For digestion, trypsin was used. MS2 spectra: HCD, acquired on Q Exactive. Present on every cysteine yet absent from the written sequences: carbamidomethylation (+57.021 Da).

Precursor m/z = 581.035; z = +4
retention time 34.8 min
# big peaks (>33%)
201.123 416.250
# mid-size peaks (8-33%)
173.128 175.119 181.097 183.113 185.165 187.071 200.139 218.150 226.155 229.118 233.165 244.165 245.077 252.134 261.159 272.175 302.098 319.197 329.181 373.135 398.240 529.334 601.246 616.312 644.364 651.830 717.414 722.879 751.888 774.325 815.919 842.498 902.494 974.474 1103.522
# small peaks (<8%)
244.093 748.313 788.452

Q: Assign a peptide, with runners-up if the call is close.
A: LDAGEDFATVAKEDSQDIPTAK (0.99)

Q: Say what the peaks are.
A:
ion	m/z
y4	416.25
a2	201.12
b2	229.12
y5	529.33
y2-H2O	200.14
internal-DA	187.07
internal-DAGE	373.14
y12^2+	651.83
y4-H2O	398.24
y2	218.15
b6	601.25
y10	1103.52
y6	644.36
internal-GED	302.10
y11^2+	616.31
internal-AKE	329.18
y14^2+	751.89
y3	319.20
y9	974.47
internal-ED	245.08
internal-QD	244.09
b7	748.31

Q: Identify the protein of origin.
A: Periplasmic chaperone PpiD (VSAL_I0823, B6EHK8), residues 292 to 313.

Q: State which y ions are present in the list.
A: y2, y3, y4, y5, y6, y9, y10, y11, y12 and y14.

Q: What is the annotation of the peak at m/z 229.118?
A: m/z 229.118 is identified as b2, representing the first 2 residues (LD), charge 1+.